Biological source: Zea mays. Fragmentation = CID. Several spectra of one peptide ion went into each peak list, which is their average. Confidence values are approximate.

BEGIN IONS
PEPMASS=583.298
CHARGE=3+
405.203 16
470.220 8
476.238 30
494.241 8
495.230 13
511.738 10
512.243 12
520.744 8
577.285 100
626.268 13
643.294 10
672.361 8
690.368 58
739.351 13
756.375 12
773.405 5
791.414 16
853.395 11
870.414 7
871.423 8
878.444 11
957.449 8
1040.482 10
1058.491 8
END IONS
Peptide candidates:
1. QFVHMLNSTLTATER (0.99)
Modified residues: none
Formula: C75H122N22O24S
Bonds covered: 8 of 14
What each peak is: y3 = 405.20 | b8-H2O^2+ = 470.22 | y4 = 476.24 | b4-H2O = 494.24 | b4-NH3 = 495.23 | b9-H2O^2+ = 520.74 | y5 = 577.29 | b5-NH3 = 626.27 | b5 = 643.29 | y6-H2O = 672.36 | y6 = 690.37 | b6-NH3 = 739.35 | b6 = 756.38 | y7-H2O = 773.41 | y7 = 791.41 | b7-NH3 = 853.40 | b7 = 870.41 | y8 = 878.44 | b8 = 957.45 | b9-H2O = 1040.48 | b9 = 1058.49